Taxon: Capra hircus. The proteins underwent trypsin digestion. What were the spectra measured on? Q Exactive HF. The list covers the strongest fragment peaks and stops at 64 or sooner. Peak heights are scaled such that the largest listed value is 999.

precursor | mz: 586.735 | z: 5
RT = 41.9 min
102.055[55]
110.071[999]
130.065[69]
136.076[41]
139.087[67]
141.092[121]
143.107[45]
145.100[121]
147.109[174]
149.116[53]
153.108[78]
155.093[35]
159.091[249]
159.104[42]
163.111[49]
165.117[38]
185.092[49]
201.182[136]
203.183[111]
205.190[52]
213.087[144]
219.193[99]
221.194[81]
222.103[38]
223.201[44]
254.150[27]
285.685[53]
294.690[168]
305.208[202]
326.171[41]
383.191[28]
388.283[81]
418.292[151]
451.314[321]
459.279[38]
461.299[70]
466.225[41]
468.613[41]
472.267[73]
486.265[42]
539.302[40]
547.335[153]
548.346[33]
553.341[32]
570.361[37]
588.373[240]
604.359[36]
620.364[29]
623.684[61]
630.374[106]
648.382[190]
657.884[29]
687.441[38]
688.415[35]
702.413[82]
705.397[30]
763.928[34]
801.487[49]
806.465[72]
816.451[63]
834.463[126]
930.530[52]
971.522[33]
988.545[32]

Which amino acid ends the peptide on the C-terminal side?
K, lysine.

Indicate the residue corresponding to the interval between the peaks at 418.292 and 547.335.
A residue mass of 129.043, that of glutamate (E), matches the observed gap of 129.043.

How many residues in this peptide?
It has 17 residues.

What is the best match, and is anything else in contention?
1) (itraq8)-IETWHK(itraq8)PDLGTLENVHK(itraq8) (confidence 99%)

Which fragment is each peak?
102.055 imm(E)
110.071 imm(H)
159.091 imm(W)
185.092 internal-PD-CO
213.087 internal-PD
294.690 y2(2+)
305.208 tag ion
326.171 internal-PDL
383.191 internal-PDLG
418.292 b1
451.314 y1
468.613 b6(3+)
486.265 b5(2+)
539.302 b8(3+)
547.335 b2
570.361 y2-H2O
588.373 y2
630.374 b3-H2O
648.382 b3
657.884 y9(2+)
687.441 y3
702.413 b6(2+)
763.928 y11(2+)
801.487 y4
806.465 a4
816.451 b4-H2O
834.463 b4
930.530 y5
971.522 b5

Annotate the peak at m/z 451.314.
Ion: y1. m/z: 451.314. Corresponds to the last residue (K), charge 1+.

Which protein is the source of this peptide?
Phosphatidylinositol transfer protein alpha isoform (PITPNA, A0A452FC08), residues 109 to 125.

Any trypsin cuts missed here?
None were missed.

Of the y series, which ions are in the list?
y1, y2, y3, y4, y5, y9 and y11.